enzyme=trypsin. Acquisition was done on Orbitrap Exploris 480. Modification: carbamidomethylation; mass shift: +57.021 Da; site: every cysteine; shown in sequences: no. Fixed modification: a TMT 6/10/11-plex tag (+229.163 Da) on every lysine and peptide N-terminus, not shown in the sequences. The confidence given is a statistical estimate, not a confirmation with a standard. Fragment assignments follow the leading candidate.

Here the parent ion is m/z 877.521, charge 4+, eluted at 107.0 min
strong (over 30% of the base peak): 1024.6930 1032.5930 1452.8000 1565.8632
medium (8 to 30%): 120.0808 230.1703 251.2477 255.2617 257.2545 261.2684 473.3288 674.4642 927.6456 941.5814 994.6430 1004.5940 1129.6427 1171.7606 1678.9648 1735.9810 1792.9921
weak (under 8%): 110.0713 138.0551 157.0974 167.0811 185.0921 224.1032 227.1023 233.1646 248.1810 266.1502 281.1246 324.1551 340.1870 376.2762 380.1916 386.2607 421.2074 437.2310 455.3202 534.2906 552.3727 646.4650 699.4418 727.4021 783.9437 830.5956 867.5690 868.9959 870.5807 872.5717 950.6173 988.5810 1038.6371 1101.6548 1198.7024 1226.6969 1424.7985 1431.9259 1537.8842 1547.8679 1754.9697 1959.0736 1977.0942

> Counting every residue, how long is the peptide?
24 residues in total.

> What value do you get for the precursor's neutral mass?
3506.055 Da, where the mass equals 4 times (m/z − 1.00728).

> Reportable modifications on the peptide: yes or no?
No modification to report.

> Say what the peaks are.
376.2762: y1
473.3288: y2
830.5956: y3
927.6456: y4
1024.6930: y5
1171.7606: y6
1431.9259: y8
674.4642: b2
386.2607: b3++
872.5717: b4
1032.5930: b5
1129.6427: b6
1226.6969: b7
1452.8000: b9
1565.8632: b10
1678.9648: b11
1735.9810: b12
1792.9921: b13
1977.0942: b15
455.3202: y2-H2O
1547.8679: b10-H2O
1959.0736: b15-H2O
646.4650: a2
1004.5940: a5
1101.6548: a6
1198.7024: a7
1424.7985: a9
1537.8842: a10
157.0974: internal PS-CO
167.0811: internal PS-H2O
185.0921: internal PS
227.1023: internal PE
324.1551: internal PPE
340.1870: internal PEL
421.2074: internal PPPE
534.2906: internal PPPEL
552.3727: internal PPK
699.4418: internal FPPK
120.0808: Imm-F
230.1703: tag ion

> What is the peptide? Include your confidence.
{"SKPTCPPPELLGGPSVFIFPPKPK": "99%"}